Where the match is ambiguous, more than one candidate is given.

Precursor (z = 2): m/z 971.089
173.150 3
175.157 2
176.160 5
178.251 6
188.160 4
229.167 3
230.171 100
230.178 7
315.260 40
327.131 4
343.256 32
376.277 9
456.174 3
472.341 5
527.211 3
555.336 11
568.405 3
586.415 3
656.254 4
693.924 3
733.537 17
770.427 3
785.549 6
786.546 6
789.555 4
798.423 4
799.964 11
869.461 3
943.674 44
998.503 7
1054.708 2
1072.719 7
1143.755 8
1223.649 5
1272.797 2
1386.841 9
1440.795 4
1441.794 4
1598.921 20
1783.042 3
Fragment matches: 376.277 [y1], 733.537 [y2], 943.674 [y4], 1072.719 [y5], 1143.755 [y6], 1272.797 [y7], 1386.841 [y8], 693.924 [y8²⁺], 1598.921 [y10], 799.964 [y10²⁺], 343.256 [b1], 555.336 [b3], 798.423 [b5], 869.461 [b6], 998.503 [b7], 1054.708 [y5-H2O], 315.260 [a1], 770.427 [a5], 327.131 [int(PDN)], 456.174 [int(PDNE)], 527.211 [int(PDNEA)], 568.405 [int(PIK(tmt))], 656.254 [int(PDNEAE)], 230.171 [cleaved tag]
Putative peptide: (tmt)-IPDNEAEPIK(tmt)K(tmt)
P(correct): 99%
Formula: C79[13C]12H152N17[15N]3O25; Monoisotopic mass: 1940.1551 Da; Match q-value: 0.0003; Protein's organism: Desulfitobacterium hafniense; Residues the ladder does not order: P2-D3, P8-I9

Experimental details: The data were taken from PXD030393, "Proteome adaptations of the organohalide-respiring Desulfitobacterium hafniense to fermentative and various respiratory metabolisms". Sample origin: Desulfitobacterium hafniense DCB-2. Conditions of this sample: strain: DCB-2; material: cells; extract: OFF-Gel peptide fraction; fraction: 03. The digestion used trypsin. MS2 spectra: HCD, acquired on Orbitrap Fusion Lumos.